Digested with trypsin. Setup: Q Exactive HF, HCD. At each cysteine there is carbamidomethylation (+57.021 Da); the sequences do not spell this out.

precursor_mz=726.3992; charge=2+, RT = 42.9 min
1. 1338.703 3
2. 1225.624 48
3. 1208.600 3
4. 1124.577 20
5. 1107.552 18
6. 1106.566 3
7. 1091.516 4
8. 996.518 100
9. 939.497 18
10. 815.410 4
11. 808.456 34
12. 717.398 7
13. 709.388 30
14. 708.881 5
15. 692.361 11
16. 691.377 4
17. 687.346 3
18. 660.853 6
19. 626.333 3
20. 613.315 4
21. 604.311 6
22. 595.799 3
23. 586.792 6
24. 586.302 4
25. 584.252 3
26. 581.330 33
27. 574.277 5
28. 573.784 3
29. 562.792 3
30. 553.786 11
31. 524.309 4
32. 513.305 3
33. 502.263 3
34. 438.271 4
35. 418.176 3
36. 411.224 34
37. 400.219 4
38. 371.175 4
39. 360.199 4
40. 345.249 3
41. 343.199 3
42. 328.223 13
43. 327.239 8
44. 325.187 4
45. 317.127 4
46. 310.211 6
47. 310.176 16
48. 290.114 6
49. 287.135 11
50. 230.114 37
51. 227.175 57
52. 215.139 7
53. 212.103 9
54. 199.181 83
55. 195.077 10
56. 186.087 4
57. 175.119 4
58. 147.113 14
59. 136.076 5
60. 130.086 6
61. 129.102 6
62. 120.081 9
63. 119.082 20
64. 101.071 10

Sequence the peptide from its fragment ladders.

Neutral mass 1450.784 Da (precursor m/z 726.3992, 2+).

Series: y; read from: C-terminus; start: water plus a proton (19.018):
y1 147.113: +128.095 = K
y2 310.176: +163.063 = Y
y3 411.224: +101.048 = T
y4 524.309: +113.085 = L/I
y5 581.330: +57.021 = G
y6 709.388: +128.058 = Q
y7 808.456: +99.068 = V
y8 939.497: +131.041 = M
y9 996.518: +57.021 = G
y10 1124.577: +128.059 = Q
y11 1225.624: +101.047 = T
y12 1338.703: +113.079 = L/I
What remains between the final y ion and the whole peptide (MH+)? 113.09 = L/I

b series | from N-terminus | start H+ (1.007):
b2 227.175: +226.168 = possibly L/I + L/I
b3 328.223: +101.048 = T
b5 513.305: +185.082 = a gap that fits A + N, or G + Q (order open)

The spectrum matches LLTQGMVQGITYK, whose calculated mass is 1450.785 Da. The masses do not tell L from I, so that choice is not read from the ladders.

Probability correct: 99%
Fragment assignments:
Imm-Q	101.071
y1-H2O	129.102
y1-NH3	130.086
Imm-Y	136.076
y1	147.113
internal-QG	186.087
a2	199.181
internal-TQ-H2O	212.103
internal-LT	215.139
b2	227.175
internal-TQ	230.114
internal-TQG	287.135
y2	310.176
b3-H2O	310.211
internal-QGM	317.127
internal-LTQ-H2O	325.187
b3	328.223
internal-LTQ	343.199
internal-LTQG	400.219
y3	411.224
internal-TQGM	418.176
b4-H2O	438.271
b5	513.305
y4	524.309
y10-H2O^2	553.786
y10^2	562.792
y5	581.330
y11-H2O^2	604.311
y11^2	613.315
b6-H2O	626.333
y12-H2O^2	660.853
y6-H2O	691.377
y6-NH3	692.361
y6	709.388
p-H2O^2	717.398
y7	808.456
y8	939.497
y9	996.518
y10-H2O	1106.566
y10-NH3	1107.552
y10	1124.577
y11-NH3	1208.600
y11	1225.624
y12	1338.703